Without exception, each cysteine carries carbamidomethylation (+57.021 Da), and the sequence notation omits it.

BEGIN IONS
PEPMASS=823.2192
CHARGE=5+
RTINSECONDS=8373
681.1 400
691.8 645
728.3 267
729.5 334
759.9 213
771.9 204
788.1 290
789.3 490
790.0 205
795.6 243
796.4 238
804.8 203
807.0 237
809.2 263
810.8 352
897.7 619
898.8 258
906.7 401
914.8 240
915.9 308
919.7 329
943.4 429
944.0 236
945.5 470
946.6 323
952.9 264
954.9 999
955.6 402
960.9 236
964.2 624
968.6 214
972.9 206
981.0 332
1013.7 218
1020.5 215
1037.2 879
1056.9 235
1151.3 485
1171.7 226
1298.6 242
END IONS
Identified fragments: 1020.5 [y18++]; 1171.7 [b10]; 915.9 [b16++]; 972.9 [b17++ +N]; 1037.2 [b18++ +Q]; 691.8 [b18+++]; 729.5 [b19+++ +L]; 1151.3 [b20++ +D]; 906.7 [y7 or y16++]
Call: THDIEAEIFDLAEK[Label:13C(6)15N(2)]PLNQLDFSGTTPSIDEIK[Label:13C(6)15N(2)]QNMK[Label:13C(6)15N(2)], probability 0.90
Modified residues: a heavy SILAC label on K14, a heavy SILAC label on K32 and a heavy SILAC label on K36
Mass error: +1.8 ppm
Matched intensity: 26%
Cleavages seen: 6 of 35
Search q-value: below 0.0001
Neutral mass: 4111.060 Da
Stretches of unproven order: T1-D10, L11-L16, F21-K36

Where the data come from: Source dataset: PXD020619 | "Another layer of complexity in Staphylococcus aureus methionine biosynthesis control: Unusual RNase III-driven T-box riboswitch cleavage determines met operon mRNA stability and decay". Sample organism: Staphylococcus aureus subsp. aureus str. Newman. The protease used was trypsin. Ion dissociation was performed by CID. MS2 resolution: low (0.5 m/z tolerance).